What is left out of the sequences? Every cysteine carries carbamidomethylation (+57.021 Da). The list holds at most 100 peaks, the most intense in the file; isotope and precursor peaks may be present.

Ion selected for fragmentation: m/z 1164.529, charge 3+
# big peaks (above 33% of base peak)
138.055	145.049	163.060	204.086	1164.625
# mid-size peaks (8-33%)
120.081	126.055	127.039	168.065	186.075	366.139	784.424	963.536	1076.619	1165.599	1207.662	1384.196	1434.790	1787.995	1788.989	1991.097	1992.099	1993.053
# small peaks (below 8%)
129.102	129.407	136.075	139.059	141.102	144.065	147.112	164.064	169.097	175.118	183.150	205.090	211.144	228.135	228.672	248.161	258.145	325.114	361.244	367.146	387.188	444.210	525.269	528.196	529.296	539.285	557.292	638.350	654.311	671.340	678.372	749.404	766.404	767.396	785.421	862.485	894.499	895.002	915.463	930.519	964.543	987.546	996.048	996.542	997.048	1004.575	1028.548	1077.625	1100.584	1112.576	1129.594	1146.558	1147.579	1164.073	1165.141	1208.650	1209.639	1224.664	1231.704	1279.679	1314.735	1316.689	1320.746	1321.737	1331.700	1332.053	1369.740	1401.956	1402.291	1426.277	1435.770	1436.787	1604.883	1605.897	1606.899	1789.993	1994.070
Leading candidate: SGLEGLNLMLTLAN[Glycan:HexNAc2Hex8]ITK via the M+1 peak
Confidence: fairly high, 90%
Modified residues: an N-glycan of composition HexNAc2Hex8 on N14 | Molecular formula: C142H244N22O75S | Theoretical neutral mass: 3489.5676 Da | Residues the ladder does not order: S1-L3, L12-N14
What each peak is:
204.086	oxonium HexNAc
138.055	oxonium HexNAc fragment
1991.097	Y1+
168.065	oxonium HexNAc-2H2O
1992.099	Y1+ M+1
186.075	oxonium HexNAc-H2O
366.139	oxonium HexHexNAc
1787.995	Y0+
784.424	b8+
1788.989	Y0+ M+1
996.048	Y1++
996.542	Y1++ M+1
915.463	b9+
767.396	b8-NH3+
129.102	y1-H2O+
248.161	y2+
205.090	oxonium HexNAc M+1
147.112	y1+
529.296	y5-NH3+
654.311	b7-NH3+
894.499	Y0++
895.002	Y0++ M+1
1789.993	Y0+ M+2
1129.594	b11+
144.065	oxonium HexNAc fragment
997.048	Y1++ M+2
528.196	oxonium Hex2HexNAc
557.292	b6+
671.340	b7+
1028.548	b10+
444.210	b5+
987.546	y9-NH3+
387.188	b4+
785.421	b8+ M+1
539.285	b6-H2O+
258.145	b3+
1004.575	y9+
1224.664	b12-H2O+
1231.704	y11+
766.404	b8-H2O+
139.059	oxonium HexNAc fragment M+1
1112.576	b11-NH3+
228.135	internal-LN
361.244	y3+

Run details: Peptides were produced with trypsin as the protease. MS instrument: Q Exactive HF | fragmentation: HCD.